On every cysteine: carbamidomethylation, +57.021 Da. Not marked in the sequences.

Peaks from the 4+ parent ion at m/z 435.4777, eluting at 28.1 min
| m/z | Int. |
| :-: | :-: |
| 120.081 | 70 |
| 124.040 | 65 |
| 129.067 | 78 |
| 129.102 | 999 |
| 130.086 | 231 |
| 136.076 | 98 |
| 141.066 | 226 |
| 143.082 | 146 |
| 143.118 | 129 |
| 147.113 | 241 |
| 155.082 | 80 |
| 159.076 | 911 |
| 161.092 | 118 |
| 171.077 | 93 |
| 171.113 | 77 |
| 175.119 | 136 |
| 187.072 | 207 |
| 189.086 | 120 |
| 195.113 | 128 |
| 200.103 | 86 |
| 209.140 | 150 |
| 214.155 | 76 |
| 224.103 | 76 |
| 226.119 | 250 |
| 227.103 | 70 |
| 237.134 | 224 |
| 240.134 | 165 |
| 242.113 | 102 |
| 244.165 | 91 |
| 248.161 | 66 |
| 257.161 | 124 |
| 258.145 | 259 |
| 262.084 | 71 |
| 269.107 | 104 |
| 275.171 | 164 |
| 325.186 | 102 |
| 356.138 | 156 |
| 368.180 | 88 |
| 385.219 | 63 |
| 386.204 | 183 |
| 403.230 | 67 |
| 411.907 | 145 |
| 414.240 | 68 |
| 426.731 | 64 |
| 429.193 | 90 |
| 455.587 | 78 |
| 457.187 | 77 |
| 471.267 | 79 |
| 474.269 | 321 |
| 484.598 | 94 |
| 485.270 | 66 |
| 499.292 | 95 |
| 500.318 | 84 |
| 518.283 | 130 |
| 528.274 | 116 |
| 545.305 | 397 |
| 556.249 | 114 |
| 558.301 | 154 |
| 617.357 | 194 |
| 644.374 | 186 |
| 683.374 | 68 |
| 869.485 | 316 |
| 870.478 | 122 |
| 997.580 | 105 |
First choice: DATSMHVKPQVAAQQK
Reliability: secure, 99%
Alternative assignments: n/a
Modifications: none
Monoisotopic mass: 1737.8832 Da
Precursor error: -0.9 ppm
Share of listed intensity explained: 75%
Bonds covered: 12 of 15
From protein: Villin-1 (VIL1, P09327)
Location: 376-391
Stretches of unproven order: D1-A2, H6-V7, P9-Q10
Fragment ions: y1-H2O 129.102 | a2 159.076 | y5 545.305 | y4 474.269 | y8 869.485 | y2-NH3 258.145 | internal PQ 226.119 | y1 147.113 | y1-NH3 130.086 | internal HV 237.134 | b2 187.072 | y11++ 617.357 | y6 644.374 | y3-NH3 386.204 | y2 275.171 | internal SMH 356.138 | internal HV-CO 209.140 | internal AA 143.082 | y11+++ 411.907 | y14+++ 518.283 | internal VA-CO 143.118 | y2-H2O 257.161 | internal TS 189.086 | internal TS-CO 161.092 | y5-NH3 528.274 | y9 997.580 | internal MH 269.107 | internal PQV 325.186 | y9++ 499.292 | y13+++ 484.598 | internal TS-H2O 171.077 | internal AQ 200.103 | y12+++ 455.587 | internal VA 171.113 | internal TSMH 457.187 | y3 403.230 | y8-NH3++ 426.731 | y3-H2O 385.219

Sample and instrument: In terms of species, the sample is from Homo sapiens. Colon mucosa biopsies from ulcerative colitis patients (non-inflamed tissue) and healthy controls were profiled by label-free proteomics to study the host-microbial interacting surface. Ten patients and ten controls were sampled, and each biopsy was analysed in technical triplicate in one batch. Sample details: material: colon mucosa biopsy (sigmoid); clinical group: ulcerative colitis (non-inflamed tissue); method: nanoLC C18, Q Exactive Plus, positive DDA, label-free. Fragmentation | HCD.